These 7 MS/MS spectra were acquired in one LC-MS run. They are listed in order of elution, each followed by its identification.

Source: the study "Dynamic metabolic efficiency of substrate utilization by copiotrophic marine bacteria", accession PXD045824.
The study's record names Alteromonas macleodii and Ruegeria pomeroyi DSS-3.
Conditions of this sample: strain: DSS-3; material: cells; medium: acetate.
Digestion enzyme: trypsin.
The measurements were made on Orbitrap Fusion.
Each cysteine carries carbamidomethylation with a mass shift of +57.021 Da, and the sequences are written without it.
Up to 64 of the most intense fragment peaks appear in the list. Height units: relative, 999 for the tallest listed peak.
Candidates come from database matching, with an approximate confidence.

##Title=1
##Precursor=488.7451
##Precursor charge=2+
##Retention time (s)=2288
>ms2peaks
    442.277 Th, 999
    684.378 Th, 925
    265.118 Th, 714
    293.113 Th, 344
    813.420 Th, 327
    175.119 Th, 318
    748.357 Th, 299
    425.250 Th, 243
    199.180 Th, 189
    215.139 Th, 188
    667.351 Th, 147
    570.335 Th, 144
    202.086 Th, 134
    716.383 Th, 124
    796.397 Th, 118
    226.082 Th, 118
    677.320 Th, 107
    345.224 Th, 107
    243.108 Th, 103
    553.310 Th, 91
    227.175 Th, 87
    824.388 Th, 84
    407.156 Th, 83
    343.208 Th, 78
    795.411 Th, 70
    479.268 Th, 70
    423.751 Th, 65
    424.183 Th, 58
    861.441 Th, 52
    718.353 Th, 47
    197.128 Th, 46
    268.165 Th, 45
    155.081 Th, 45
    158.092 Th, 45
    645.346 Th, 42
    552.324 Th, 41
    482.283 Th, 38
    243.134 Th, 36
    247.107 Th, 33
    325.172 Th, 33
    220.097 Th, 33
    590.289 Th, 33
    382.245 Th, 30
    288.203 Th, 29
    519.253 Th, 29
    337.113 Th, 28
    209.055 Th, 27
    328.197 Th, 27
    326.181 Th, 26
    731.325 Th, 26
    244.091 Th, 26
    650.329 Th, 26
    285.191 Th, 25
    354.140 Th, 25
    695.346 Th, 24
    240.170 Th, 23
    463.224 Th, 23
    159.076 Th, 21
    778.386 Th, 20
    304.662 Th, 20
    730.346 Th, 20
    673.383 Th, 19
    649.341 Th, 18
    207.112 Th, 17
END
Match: YENQPGIR
Assignment confidence: high
Fragment annotation: y1 +R = 175.119, y2 +I = 288.203, y3 +G = 345.224, y4 +P = 442.277, y5 +Q = 570.335, y6 +N = 684.378, y7 +E = 813.420, b2 +YE = 293.113, b3 +N = 407.156, y1-NH3 = 158.092, y3-NH3 = 328.197, y4-NH3 = 425.250, y5-NH3 = 553.310, y6-NH3 = 667.351, y7-H2O = 795.411, y7-NH3 = 796.397, a2 = 265.118, int. PG = 155.081, int. EN-H2O = 226.082, int. NQ = 243.108, int. EN = 244.091, int. PGI = 268.165

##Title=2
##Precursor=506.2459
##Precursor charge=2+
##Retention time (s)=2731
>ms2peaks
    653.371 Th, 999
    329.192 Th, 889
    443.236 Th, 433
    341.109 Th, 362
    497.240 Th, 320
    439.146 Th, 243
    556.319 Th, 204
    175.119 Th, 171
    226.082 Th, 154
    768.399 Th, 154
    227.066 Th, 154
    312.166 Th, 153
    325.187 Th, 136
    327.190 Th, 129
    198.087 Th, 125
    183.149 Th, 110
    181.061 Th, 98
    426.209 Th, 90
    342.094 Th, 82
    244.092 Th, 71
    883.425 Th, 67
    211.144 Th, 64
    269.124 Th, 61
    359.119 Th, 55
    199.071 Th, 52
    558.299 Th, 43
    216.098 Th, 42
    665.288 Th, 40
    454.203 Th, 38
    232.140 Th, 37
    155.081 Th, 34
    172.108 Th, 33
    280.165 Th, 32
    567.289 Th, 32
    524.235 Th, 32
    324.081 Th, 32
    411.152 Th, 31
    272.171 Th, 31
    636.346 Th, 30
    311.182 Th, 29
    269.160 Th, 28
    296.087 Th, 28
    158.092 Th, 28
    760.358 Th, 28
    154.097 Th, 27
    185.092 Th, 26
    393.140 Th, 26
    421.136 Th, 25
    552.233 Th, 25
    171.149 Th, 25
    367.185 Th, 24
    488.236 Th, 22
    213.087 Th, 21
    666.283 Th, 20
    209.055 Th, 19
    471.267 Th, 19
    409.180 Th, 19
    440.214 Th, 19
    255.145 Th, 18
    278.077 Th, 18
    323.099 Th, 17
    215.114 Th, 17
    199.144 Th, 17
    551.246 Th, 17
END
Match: QDDPLNPGR
Assignment confidence: high
Fragment annotation: y1 +R = 175.119, y2 +G = 232.140, y3 +P = 329.192, y4 +N = 443.236, y5 +L = 556.319, y6 +P = 653.371, y6 2+ = 327.190, y7 +D = 768.399, y8 +D = 883.425, b2 +QD = 244.092, b3 +D = 359.119, y1-NH3 = 158.092, y2-NH3 = 215.114, y3-H2O = 311.182, y3-NH3 = 312.166, y4-NH3 = 426.209, y6-NH3 = 636.346, b2-H2O = 226.082, b2-NH3 = 227.066, b3-H2O = 341.109, b3-NH3 = 342.094, b4-NH3 = 439.146, b5-H2O = 551.246, b5-NH3 = 552.233, b6-H2O = 665.288, a2 = 216.098, precursor-H2O 2+ = 497.240, int. PG = 155.081, int. PL-CO = 183.149, int. DP-CO = 185.092, int. PL = 211.144, int. DP = 213.087, int. NPG = 269.124, int. PLN = 325.187, int. DPLN = 440.214

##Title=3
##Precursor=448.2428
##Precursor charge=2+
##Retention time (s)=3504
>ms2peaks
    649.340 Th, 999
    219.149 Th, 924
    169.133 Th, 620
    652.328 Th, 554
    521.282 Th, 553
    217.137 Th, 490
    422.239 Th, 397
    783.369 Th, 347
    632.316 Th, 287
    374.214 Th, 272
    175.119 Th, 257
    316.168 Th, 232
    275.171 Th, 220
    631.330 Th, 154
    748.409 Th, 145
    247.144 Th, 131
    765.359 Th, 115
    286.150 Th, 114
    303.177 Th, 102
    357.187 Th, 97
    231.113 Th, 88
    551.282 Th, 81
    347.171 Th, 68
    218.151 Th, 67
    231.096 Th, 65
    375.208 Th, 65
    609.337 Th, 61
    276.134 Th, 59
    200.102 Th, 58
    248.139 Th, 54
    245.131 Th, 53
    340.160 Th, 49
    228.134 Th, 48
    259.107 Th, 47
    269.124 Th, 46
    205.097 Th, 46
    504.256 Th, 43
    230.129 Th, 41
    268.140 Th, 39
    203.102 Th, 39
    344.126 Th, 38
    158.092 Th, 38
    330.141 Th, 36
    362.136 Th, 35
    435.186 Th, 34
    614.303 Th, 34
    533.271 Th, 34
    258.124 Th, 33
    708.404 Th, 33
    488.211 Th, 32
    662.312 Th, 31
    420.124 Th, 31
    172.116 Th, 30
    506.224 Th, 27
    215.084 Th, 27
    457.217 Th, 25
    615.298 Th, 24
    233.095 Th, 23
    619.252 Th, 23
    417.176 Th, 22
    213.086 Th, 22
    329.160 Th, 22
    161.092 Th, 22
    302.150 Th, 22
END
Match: FVQFAQR
Assignment confidence: high
Fragment annotation: y1 +R = 175.119, y2 +Q = 303.177, y3 +A = 374.214, y4 +F = 521.282, y5 +Q = 649.340, y6 +V = 748.409, b2 +FV = 247.144, y1-NH3 = 158.092, y2-NH3 = 286.150, y5-NH3 = 632.316, b4-H2O = 504.256, a2 = 219.149, int. AQ = 200.102, int. VQ = 228.134, int. QF-CO = 248.139, int. QF = 276.134, int. QFA = 347.171
Further peaks fit a co-eluting peptide: IMTEFGAK (2+), giving y2 = 218.151, b2 = 245.131, y3 = 275.171, y4 = 422.239, y5 = 551.282, y6 = 652.328, y7 = 783.369

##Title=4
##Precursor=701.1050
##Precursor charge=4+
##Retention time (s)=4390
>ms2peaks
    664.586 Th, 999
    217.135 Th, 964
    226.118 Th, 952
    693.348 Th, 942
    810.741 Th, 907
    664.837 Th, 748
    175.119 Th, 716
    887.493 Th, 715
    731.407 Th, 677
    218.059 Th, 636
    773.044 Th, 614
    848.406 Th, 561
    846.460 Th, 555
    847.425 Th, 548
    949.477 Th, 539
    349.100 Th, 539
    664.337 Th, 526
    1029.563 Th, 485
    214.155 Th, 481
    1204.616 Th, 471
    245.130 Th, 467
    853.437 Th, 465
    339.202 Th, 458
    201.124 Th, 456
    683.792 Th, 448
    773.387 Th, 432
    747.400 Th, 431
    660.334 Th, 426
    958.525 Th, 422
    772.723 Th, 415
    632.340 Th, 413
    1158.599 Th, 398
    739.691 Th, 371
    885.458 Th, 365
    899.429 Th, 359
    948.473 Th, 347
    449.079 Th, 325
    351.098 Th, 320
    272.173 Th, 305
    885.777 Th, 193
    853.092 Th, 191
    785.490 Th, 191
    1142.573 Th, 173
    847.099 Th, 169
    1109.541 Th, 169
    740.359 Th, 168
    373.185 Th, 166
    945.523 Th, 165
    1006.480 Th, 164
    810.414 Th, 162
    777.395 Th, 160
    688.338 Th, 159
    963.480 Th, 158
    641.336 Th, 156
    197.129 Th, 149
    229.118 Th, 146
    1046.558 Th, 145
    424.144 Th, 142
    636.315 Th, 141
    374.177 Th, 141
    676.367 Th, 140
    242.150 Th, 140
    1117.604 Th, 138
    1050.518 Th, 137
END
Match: FPQIVGPHKEDICYATTNRQEAVK
Assignment confidence: high
Fragment annotation: y8 = 945.523, y9 +T = 1046.558, y10 +A = 1117.604, y13 2+ +ICY = 777.395, y15 2+ +ED = 899.429, y16 2+ +K = 963.480, y17 3+ +H = 688.338, y19 3+ +GP = 739.691, y20 2+ +V = 1158.599, y20 3+ = 772.723, y21 3+ +I = 810.414, y22 3+ +Q = 853.092, y23 3+ +P = 885.458, b2 +FP = 245.130, b3 +Q = 373.185, b23 3+ = 885.777, a2 = 217.135

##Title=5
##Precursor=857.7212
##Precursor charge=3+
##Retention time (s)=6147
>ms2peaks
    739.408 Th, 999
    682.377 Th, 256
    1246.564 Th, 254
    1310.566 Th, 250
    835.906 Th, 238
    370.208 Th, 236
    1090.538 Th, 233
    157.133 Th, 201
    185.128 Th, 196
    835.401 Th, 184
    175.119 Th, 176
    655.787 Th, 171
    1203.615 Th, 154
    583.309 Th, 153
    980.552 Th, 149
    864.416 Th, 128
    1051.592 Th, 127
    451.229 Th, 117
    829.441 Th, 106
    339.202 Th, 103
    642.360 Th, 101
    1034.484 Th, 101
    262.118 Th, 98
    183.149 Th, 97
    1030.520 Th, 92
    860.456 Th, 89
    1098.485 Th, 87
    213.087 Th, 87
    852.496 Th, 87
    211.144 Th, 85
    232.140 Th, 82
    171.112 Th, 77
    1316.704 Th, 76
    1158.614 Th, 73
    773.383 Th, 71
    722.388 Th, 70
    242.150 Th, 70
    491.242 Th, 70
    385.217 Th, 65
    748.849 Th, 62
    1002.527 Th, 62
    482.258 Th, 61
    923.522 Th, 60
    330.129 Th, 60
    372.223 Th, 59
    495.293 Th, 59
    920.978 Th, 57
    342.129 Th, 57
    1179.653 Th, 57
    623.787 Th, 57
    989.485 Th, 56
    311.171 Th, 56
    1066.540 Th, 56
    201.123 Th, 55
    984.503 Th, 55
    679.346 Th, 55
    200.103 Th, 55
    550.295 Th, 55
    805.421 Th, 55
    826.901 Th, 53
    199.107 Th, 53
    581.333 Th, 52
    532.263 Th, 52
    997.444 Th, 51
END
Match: TPLAAEVFNCSAPDTGNM[+15.9949]EVFER
Assignment confidence: high
Fragment annotation: y1 +R = 175.119, y3 +FE = 451.229, y4 +V = 550.295, y5 +E = 679.346, y8 +GNM[+15.9949] = 997.444, y9 +T = 1098.485, y11 +PD = 1310.566, y11 2+ = 655.787, b2 +TP = 199.107, b6 = 583.309, b7 +V = 682.377, b8 +F = 829.441, y9-CH4SO = 1034.484, y11-CH4SO = 1246.564, y11-CH4SO 2+ = 623.787, a2 = 171.112, int. PLAAE = 482.258, int. PLAAEV = 581.333

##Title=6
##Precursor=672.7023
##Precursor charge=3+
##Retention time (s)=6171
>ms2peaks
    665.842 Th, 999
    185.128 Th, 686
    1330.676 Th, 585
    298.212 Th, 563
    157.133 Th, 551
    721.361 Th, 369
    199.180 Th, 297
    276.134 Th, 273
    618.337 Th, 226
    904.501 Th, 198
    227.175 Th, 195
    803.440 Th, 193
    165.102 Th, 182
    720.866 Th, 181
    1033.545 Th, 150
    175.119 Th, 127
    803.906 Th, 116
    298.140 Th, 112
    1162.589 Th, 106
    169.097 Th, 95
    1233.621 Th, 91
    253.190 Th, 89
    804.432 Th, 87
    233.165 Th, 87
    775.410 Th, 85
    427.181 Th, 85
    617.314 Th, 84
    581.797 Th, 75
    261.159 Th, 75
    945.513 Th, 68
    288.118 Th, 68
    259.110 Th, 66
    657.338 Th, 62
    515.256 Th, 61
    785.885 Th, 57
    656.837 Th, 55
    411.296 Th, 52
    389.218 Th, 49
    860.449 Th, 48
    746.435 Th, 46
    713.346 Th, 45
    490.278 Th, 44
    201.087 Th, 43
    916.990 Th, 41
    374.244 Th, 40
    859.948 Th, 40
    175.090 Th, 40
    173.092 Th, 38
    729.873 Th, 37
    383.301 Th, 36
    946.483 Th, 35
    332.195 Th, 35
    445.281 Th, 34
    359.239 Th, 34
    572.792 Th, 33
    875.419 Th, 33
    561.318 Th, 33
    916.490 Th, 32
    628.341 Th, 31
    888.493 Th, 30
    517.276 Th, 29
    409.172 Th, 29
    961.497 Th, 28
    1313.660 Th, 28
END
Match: AILIFQPAEETGKGAMALR
Assignment confidence: high
Fragment annotation: y1 +R = 175.119, y3 +AL = 359.239, y4 +M = 490.278, y5 +A = 561.318, y6 +G = 618.337, y7 +K = 746.435, y9 +TG = 904.501, y10 +E = 1033.545, y10 2+ = 517.276, y11 +E = 1162.589, y11 2+ = 581.797, y12 +A = 1233.621, y12 2+ = 617.314, y13 +P = 1330.676, y13 2+ = 665.842, y14 2+ +Q = 729.873, y16 2+ +IF = 859.948, y17 2+ +L = 916.490, b2 +AI = 185.128, b3 +L = 298.212, b4 +I = 411.296, y11-H2O 2+ = 572.792, y13-NH3 = 1313.660, y13-H2O 2+ = 656.837, y14-H2O 2+ = 720.866, y14-NH3 2+ = 721.361, a2 = 157.133, a4 = 383.301, int. PA = 169.097, int. IL-CO = 199.180, int. AE = 201.087, int. IL = 227.175, int. IF-CO = 233.165, int. IF = 261.159, int. FQ = 276.134, int. PAE = 298.140, int. LIF = 374.244, int. IFQ = 389.218, int. PAEE = 427.181, y13-H2O 2+ M+1 = 657.338, y16 2+ M+1 = 860.449, y17 2+ M+1 = 916.990
Further peaks fit a co-eluting peptide: TADLGIFLPENR (2+), giving b2 = 173.092, b3 = 288.118, y4 = 515.256, y5 = 628.341, y6 = 775.410, y7 = 888.493, y8 = 945.513

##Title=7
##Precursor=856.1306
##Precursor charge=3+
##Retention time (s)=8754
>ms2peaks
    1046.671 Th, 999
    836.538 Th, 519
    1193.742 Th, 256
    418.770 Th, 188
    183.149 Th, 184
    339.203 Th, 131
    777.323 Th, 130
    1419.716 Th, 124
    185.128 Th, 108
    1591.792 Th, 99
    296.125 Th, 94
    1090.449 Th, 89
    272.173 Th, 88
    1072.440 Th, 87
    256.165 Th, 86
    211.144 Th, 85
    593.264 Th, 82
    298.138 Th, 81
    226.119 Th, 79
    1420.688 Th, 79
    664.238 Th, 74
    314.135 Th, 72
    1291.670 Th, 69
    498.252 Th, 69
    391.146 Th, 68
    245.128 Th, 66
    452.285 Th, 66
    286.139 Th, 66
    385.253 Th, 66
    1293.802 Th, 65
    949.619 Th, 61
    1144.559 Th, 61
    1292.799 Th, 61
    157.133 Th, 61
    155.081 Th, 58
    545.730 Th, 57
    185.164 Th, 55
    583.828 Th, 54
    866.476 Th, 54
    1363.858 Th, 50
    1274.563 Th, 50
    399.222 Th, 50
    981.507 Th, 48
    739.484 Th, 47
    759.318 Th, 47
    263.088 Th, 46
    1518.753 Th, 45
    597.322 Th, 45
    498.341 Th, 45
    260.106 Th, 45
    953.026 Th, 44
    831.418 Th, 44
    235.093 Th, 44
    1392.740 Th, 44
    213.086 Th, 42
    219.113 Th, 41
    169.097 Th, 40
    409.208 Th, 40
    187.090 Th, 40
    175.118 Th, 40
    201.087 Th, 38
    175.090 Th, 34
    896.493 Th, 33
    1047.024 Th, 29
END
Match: MMQSADLPDTLAVFPLPGALLLPR
Assignment confidence: high
Fragment annotation: y1 +R = 175.118, y2 +P = 272.173, y3 +L = 385.253, y4 +L = 498.341, y7 +GAL = 739.484, y8 +P = 836.538, y8 2+ = 418.770, y9 +L = 949.619, y10 +P = 1046.671, y11 +F = 1193.742, y12 +V = 1292.799, y13 +A = 1363.858, b2 +MM = 263.088, b3 +Q = 391.146, b6 +SAD = 664.238, b7 +L = 777.323, b10 +PDT = 1090.449, b12 +LA = 1274.563, b7-H2O = 759.318, b10-H2O = 1072.440, a2 = 235.093, int. PG = 155.081, int. LA-CO = 157.133, int. LP-CO = 183.149, int. LA = 185.128, int. LP = 211.144, int. PD = 213.086, int. PGA = 226.119, int. FP = 245.128, int. MQ = 260.106, int. PDT-H2O = 296.125, int. PDT = 314.135, int. LPGA = 339.203, int. PGALL = 452.285, int. PDTLA = 498.252, int. PDTLAV = 597.322, y12 M+1 = 1293.802